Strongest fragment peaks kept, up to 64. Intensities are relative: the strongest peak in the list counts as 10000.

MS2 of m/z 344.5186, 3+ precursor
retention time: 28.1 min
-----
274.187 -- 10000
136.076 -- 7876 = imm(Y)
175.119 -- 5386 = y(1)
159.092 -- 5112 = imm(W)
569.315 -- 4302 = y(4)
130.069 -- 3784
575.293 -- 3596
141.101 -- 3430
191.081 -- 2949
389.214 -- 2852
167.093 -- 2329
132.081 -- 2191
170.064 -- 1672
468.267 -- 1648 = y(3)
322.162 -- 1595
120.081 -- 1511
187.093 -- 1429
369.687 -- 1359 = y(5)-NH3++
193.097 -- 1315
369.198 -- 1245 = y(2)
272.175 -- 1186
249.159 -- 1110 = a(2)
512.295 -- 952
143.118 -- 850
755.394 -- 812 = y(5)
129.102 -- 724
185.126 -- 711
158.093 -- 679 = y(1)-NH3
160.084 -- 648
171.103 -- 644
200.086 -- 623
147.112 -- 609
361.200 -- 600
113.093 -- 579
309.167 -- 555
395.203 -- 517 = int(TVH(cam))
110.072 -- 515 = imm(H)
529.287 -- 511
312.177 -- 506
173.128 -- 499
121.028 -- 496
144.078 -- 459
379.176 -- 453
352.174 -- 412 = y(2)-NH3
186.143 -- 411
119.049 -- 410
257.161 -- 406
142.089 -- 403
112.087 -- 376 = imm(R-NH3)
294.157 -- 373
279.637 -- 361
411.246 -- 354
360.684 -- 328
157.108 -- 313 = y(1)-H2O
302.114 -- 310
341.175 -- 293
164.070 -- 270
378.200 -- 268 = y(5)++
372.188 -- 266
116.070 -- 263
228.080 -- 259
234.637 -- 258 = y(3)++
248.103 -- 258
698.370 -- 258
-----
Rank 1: IYWTVH(cam)R, 75%

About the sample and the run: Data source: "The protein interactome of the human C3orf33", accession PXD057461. The specimen is from Homo sapiens. The sample: strain: U2OS; material: cells; genotype: stable expression of 3xFlag-tagged C3orf33; treatment: anti-Flag affinity purification; medium: DMEM high glucose with 10% FBS; extract: anti-Flag bead eluate (3xFlag peptide competition). Protein cleavage by trypsin. Analysis was carried out on Q Exactive.